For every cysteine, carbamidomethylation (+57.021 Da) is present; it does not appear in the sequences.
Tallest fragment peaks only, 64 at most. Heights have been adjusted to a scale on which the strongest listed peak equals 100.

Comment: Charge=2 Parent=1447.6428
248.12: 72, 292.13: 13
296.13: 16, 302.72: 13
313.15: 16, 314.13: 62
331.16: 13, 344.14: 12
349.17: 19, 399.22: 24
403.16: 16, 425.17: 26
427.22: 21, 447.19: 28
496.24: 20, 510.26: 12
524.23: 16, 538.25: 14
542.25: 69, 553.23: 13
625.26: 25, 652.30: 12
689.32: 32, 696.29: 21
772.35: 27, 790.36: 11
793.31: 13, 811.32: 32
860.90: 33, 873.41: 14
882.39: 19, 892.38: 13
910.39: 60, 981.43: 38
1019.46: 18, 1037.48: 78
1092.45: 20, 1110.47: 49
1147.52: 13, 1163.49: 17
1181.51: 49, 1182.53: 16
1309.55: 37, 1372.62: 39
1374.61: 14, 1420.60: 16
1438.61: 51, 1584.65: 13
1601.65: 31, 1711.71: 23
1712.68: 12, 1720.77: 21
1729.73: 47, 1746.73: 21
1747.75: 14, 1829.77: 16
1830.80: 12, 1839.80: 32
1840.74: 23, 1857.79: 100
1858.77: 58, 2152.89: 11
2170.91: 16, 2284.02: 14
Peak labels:
| m/z | ion |
|---|---|
| 248.12 | y2+ |
| 292.13 | int. YQ |
| 296.13 | int. PTD-H2O |
| 314.13 | int. PTD |
| 331.16 | y3-H2O+ |
| 344.14 | int. DID |
| 349.17 | y3+ |
| 427.22 | int. PTDI |
| 496.24 | y4+ |
| 542.25 | int. PTDID |
| 625.26 | b6+ |
| 689.32 | int. PTDIDF |
| 696.29 | b7+ |
| 793.31 | b8-H2O+ |
| 811.32 | b8+ |
| 882.39 | a9+ |
| 892.38 | b9-H2O+ |
| 910.39 | b9+ |
| 981.43 | b10+ |
| 1019.46 | y9-H2O+ |
| 1037.48 | y9+ |
| 1092.45 | b11-H2O+ |
| 1110.47 | b11+ |
| 1147.52 | y10-H2O+ |
| 1163.49 | b12-H2O+ |
| 1181.51 | b12+ |
| 1309.55 | b13+ |
| 1374.61 | b25++ |
| 1420.60 | b14-H2O+ |
| 1438.61 | b14+ |
| 1584.65 | b15-NH3+ |
| 1601.65 | b15+ |
| 1711.71 | b16-H2O+ |
| 1729.73 | b16+ |
| 1839.80 | b17-H2O+ |
| 1857.79 | b17+ |
| 2152.89 | b20-H2O+ |
| 2170.91 | b20+ |
| 2284.02 | b21+ |
Top hit: EETGAHADVAEAQEYQQPTDIDFTTQ
Assignment confidence: confident, 99%
Other possibilities: n/a
Modifications: none | Calculated monoisotopic mass: 2893.2526 Da | Share of listed intensity explained: 71% | Bonds covered: 18 of 25 | Taxon: Caenorhabditis elegans | Order not shown by the fragments: E1-H6, P18-D20

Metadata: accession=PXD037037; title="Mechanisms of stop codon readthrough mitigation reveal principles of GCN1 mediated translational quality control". Species listed for the study: Caenorhabditis elegans and Homo sapiens. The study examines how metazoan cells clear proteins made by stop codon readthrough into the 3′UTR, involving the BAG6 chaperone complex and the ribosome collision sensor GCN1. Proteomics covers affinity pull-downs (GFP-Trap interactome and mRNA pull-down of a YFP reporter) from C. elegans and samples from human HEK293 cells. Digestion was done with trypsin. Tandem mass spectra were obtained on Q Exactive HF by means of HCD fragmentation.